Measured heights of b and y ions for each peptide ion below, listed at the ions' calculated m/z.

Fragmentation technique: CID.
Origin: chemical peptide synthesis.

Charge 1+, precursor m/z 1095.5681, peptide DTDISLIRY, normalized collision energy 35
532.225(1) [b5];
564.350(1) [y4];
645.309(2) [b6];
651.382(4) [y5];
758.393(1) [b7];
764.466(100) [y6];
879.493(5) [y7];
914.494(11) [b8];
980.541(67) [y8]

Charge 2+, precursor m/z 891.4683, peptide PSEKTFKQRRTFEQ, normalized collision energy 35
314.135(1) [b3];
442.230(6) [b4];
482.752(2) [y7^2+];
543.277(4) [b5];
551.804(2) [b9^2+];
620.333(3) [y9^2+];
670.857(8) [y10^2+];
680.336(15) [y5];
690.346(9) [b6];
734.905(100) [y11^2+];
753.912(2) [b12^2+];
799.426(5) [y12^2+];
818.441(12) [b7];
836.437(10) [y6];
842.942(17) [y13^2+];
946.499(7) [b8];
964.496(3) [y7];
1092.591(4) [y8];
1102.600(7) [b9];
1340.707(2) [y10]

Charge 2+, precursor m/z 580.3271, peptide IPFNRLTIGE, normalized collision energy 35
205.082(7) [y2];
211.144(3) [b2];
318.166(6) [y3];
358.213(4) [b3];
419.214(3) [y4];
421.748(13) [b7^2+];
475.259(4) [y8^2+];
478.290(10) [b8^2+];
506.801(19) [b9^2+];
523.785(100) [y9^2+];
532.298(4) [y5];
628.357(5) [b5];
688.399(2) [y6];
741.441(7) [b6];
802.442(7) [y7];
842.488(19) [b7];
949.510(15) [y8];
955.572(10) [b8];
1012.594(6) [b9];
1046.563(10) [y9]

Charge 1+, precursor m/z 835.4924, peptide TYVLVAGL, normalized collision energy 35
260.160(1) [y3];
265.118(4) [b2];
359.229(5) [y4];
364.187(18) [b3];
472.313(11) [y5];
477.271(33) [b4];
571.381(8) [y6];
576.339(72) [b5];
647.376(100) [b6];
704.398(55) [b7];
734.445(8) [y7]

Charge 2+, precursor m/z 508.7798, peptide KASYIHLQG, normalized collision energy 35
200.139(3) [b2];
204.098(9) [y2];
317.182(9) [y3];
350.692(6) [b6^2+];
407.235(8) [b7^2+];
444.732(5) [y8^2+];
450.235(4) [b4];
454.241(23) [y4];
471.264(100) [b8^2+];
563.319(11) [b5];
567.325(6) [y5];
700.378(23) [b6];
730.388(4) [y6];
813.462(37) [b7];
817.420(18) [y7];
888.457(32) [y8]

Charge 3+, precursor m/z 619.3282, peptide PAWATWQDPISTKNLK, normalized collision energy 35
345.711(2) [y6^2+];
355.176(6) [b3];
374.240(2) [y3];
426.214(8) [b4];
450.779(37) [y8^2+];
502.335(2) [y4];
508.293(6) [y9^2+];
527.261(12) [b5];
572.322(6) [y10^2+];
603.382(6) [y5];
665.362(17) [y11^2+];
690.414(18) [y6];
713.341(4) [b6];
715.886(34) [y12^2+];
741.872(2) [b13^2+];
751.404(33) [y13^2+];
798.894(3) [b14^2+];
803.499(5) [y7];
841.399(3) [b7];
844.444(100) [y14^2+];
855.436(4) [b15^2+];
879.962(25) [y15^2+];
900.551(14) [y8];
956.426(20) [b8];
1015.578(5) [y9]